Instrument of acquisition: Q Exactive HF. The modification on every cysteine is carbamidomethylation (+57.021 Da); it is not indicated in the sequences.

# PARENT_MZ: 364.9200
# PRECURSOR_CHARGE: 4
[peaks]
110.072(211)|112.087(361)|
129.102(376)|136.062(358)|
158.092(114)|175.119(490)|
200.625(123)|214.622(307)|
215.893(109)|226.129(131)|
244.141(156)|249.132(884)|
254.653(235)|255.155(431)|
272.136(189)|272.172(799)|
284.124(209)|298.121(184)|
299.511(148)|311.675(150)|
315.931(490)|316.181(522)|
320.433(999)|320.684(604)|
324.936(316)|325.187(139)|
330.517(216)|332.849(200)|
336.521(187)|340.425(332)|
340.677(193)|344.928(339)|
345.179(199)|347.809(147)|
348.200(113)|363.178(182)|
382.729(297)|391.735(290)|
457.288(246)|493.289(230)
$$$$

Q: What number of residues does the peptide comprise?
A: 11 amino acid residues.

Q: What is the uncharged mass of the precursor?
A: In daltons, 1455.651, from (m/z − 1.00728) × 4.

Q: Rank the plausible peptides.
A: RDRS(+79.97)PIRGS(+79.97)PR (0.99)

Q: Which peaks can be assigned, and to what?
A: 175.119 is y1; 272.172 is y2; 272.136 is b2; 214.622 is b3²⁺; 298.121 is b4²⁺; 158.092 is y1-NH3; 382.729 is y7-H3PO4²⁺; 249.132 is b4-H3PO4²⁺; 244.141 is a2; 340.425 is precursor-H3PO4⁴⁺; 112.087 is imm R-NH3; 340.677 is precursor-H3PO4⁴⁺ isotope

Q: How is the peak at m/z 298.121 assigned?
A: The peak at m/z 298.121 belongs to b4²⁺, i.e. the first 4 residues (RDRS), charge 2+.